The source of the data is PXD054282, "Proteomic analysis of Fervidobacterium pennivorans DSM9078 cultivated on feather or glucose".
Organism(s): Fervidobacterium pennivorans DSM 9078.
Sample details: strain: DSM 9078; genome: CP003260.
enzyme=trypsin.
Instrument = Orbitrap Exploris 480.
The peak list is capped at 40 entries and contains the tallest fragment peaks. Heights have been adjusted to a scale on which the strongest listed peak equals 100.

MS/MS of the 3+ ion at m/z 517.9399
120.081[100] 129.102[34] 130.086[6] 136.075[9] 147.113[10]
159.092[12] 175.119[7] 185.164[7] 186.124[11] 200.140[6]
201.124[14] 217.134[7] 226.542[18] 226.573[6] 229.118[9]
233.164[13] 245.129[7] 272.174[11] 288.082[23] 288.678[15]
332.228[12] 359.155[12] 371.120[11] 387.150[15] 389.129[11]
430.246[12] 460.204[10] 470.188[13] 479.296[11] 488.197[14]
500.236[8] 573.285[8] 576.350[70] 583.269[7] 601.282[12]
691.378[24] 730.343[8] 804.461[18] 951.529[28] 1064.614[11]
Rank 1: TN[Deamidated]GDVIFIDPFGKK - fairly confident, 95%
Molecular formula: C72H110N16O22; Error: -0.1 ppm; Cleavages seen: 9 of 13; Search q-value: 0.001; Source protein: Uncharacterized protein (Ferpe_1500, H9UDH6); Residues: 60-73; Organism: Fervidobacterium pennivorans; Precursor neutral mass: 1550.798 Da
Ions assigned:
120.081[100](F immonium) 129.102[34](y(1)-H2O) 130.086[6](y(1)-NH3) 136.075[9](?) 147.113[10](y(1))
159.092[12](?) 175.119[7](?) 185.164[7](?) 186.124[11](internal GK) 200.140[6](?)
201.124[14](internal ID-CO) 217.134[7](internal PF-CO) 226.542[18](?) 226.573[6](?) 229.118[9](internal ID)
233.164[13](?) 245.129[7](internal PF) 272.174[11](?) 288.082[23](internal N[Deamidated]GD) 288.678[15](y(5)++)
332.228[12](y(3)) 359.155[12](?) 371.120[11](b(4)-H2O) 387.150[15](internal N[Deamidated]GDV) 389.129[11](b(4))
430.246[12](internal PFGK) 460.204[10](a(5)) 470.188[13](b(5)-H2O) 479.296[11](y(4)) 488.197[14](b(5))
500.236[8](?) 573.285[8](a(6)) 576.350[70](y(5)) 583.269[7](b(6)-H2O) 601.282[12](b(6))
691.378[24](y(6)) 730.343[8](b(7)-H2O) 804.461[18](y(7)) 951.529[28](y(8)) 1064.614[11](y(9))